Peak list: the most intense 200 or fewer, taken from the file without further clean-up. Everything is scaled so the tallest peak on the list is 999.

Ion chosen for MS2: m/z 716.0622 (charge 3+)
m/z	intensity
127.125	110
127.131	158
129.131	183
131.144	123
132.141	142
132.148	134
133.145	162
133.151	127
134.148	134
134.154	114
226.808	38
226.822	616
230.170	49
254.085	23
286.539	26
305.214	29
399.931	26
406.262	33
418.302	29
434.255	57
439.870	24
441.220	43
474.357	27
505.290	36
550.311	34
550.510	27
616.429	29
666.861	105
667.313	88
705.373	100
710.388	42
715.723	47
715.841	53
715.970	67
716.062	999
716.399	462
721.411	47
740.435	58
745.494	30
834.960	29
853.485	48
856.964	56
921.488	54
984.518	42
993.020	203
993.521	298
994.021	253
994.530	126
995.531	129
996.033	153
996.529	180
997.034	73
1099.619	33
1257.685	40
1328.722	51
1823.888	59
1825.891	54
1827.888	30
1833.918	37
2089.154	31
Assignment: (tmtpro)-EAAEIAGTK(tmtpro)PEHER
Posterior probability: 0.99
Chemical formula: C80[13C]14H154N22[15N]4O30; Calculated monoisotopic mass: 2145.1675 Da; Matched intensity: 55%; Bonds covered: 8 of 13; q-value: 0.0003; Protein's organism: Bdellovibrio bacteriovorus; Stretches of unproven order: A3-E4, G7-T8, P10-E11, H12-R14
Ion assignments:
- 127.125: reporter ion
- 127.131: reporter ion
- 129.131: reporter ion
- 131.144: reporter ion
- 132.141: reporter ion
- 132.148: reporter ion
- 133.145: reporter ion
- 133.151: reporter ion
- 134.148: reporter ion
- 134.154: reporter ion
- 305.214: whole tag
- 406.262: a1
- 434.255: b1
- 441.220: y3
- 505.290: b2
- 550.311: y6^2
- 667.313: y5
- 705.373: b4
- 710.388: precursor-NH3^3
- 716.062: precursor^3
- 716.399: precursor^3 13C
- 721.411: y10^2
- 740.435: b9^2
- 853.485: b11^2
- 856.964: y13^2
- 1099.619: y6
- 1257.685: y8
- 1328.722: y9

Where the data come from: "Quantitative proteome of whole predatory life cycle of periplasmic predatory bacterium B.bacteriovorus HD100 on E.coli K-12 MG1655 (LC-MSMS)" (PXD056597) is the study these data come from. Species sampled: Bdellovibrio bacteriovorus HD100. Sample details: strain: HD100 and K-12 MG1655; material: cell pellet; genotype: wild type; medium: Ca/HEPES buffer. The protease used was trypsin. Tandem mass spectra were obtained on Orbitrap Fusion Lumos.